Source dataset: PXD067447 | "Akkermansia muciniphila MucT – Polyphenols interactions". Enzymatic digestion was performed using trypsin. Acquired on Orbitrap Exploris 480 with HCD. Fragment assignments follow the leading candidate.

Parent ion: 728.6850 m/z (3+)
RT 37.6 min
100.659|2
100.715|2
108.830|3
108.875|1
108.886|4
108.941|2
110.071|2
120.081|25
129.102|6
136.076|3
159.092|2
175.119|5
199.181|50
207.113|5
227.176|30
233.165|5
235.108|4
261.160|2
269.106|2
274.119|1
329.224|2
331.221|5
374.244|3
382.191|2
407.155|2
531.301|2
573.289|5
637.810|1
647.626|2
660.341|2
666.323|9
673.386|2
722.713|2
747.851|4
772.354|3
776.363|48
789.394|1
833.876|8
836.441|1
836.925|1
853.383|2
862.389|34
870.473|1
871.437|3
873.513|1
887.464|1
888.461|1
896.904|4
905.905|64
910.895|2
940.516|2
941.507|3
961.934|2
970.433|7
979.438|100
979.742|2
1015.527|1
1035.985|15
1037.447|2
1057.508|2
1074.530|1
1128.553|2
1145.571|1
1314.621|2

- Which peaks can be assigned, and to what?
  175.119 y1; 331.221 y2; 531.301 y4; 660.341 y5; 789.394 y6; 888.461 y7; 1074.530 y8; 1145.571 y9; 573.289 y9(2+); 637.810 y10(2+); 666.323 y11(2+); 747.851 y12(2+); 776.363 y13(2+); 833.876 y14(2+); 862.389 y15(2+); 905.905 y16(2+); 979.438 y17(2+); 1035.985 y18(2+); 227.176 b2; 374.244 b3; 772.354 y6-NH3; 871.437 y7-NH3; 1057.508 y8-NH3; 1128.553 y9-NH3; 1314.621 y11-NH3; 853.383 y15-H2O(2+); 896.904 y16-H2O(2+); 970.433 y17-H2O(2+); 199.181 a2; 207.113 internal FS-CO; 233.165 internal LF-CO; 235.108 internal FS; 261.160 internal LF; 407.155 internal FSGD; 120.081 imm. F; 136.076 imm. Y; 159.092 imm. W

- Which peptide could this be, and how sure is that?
  1. ILFSGDGYGEAWVEEAERR, 0.99

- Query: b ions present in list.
  b2 and b3.

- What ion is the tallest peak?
  That's y17(2+) at m/z 979.438, in other words the last 17 residues (FSGDGYGEAWVEEAERR), charge 2+.

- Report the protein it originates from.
  Glutamine synthetase catalytic region (Amuc_1258, B2URJ8), residues 523 to 541.